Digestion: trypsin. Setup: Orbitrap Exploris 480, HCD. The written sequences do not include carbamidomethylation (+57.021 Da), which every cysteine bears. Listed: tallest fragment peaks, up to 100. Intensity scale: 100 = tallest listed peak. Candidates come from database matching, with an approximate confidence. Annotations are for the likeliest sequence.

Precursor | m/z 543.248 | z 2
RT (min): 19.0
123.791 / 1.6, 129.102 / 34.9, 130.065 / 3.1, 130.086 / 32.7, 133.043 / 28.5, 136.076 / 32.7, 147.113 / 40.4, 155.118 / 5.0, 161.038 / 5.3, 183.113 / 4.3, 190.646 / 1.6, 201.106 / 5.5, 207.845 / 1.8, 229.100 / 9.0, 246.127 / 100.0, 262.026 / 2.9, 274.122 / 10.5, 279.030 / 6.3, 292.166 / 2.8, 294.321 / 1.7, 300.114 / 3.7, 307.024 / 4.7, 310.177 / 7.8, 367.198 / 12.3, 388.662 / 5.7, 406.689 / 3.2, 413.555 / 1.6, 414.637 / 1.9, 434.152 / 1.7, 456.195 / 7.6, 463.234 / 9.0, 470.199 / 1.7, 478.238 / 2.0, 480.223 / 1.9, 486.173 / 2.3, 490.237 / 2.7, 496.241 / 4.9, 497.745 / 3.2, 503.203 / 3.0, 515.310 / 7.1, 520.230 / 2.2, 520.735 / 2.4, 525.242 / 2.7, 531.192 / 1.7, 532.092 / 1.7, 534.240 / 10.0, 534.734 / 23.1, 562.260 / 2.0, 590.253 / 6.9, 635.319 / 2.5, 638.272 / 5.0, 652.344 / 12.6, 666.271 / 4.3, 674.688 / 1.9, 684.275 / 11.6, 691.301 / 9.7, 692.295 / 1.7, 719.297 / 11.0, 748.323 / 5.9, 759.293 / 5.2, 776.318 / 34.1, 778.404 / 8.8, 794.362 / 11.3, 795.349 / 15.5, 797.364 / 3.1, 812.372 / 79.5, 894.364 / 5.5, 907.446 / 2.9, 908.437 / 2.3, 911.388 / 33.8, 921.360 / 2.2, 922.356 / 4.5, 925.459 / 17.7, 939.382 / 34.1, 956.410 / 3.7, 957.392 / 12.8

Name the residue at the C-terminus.
It is lysine (K).

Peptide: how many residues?
8 residues.

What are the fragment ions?
147.113 y1, 310.177 y2, 367.198 y3, 496.241 y4, 652.344 y5, 812.372 y6, 406.689 y6(2+), 925.459 y7, 463.234 y7(2+), 274.122 b2, 434.152 b3, 590.253 b4, 719.297 b5, 776.318 b6, 388.662 b6(2+), 939.382 b7, 470.199 b7(2+), 129.102 y1-18, 130.086 y1-17, 292.166 y2-18, 635.319 y5-17, 794.362 y6-18, 795.349 y6-17, 907.446 y7-18, 908.437 y7-17, 759.293 b6-17, 922.356 b7-17, 133.043 a1, 246.127 a2, 562.260 a4, 691.301 a5, 748.323 a6, 911.388 a7, 534.240 p-18(2+), 534.734 p-17(2+), 503.203 int(CREG), 136.076 imm Y

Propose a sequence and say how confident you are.
1. CICREGYK [very high, 99%]

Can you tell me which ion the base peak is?
Ion a2 is the peak at m/z 246.127: the first 2 residues (CI), charge 1+, minus CO.

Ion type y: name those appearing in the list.
y1, y2, y3, y4, y5, y6 and y7.

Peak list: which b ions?
b2, b3, b4, b5, b6 and b7.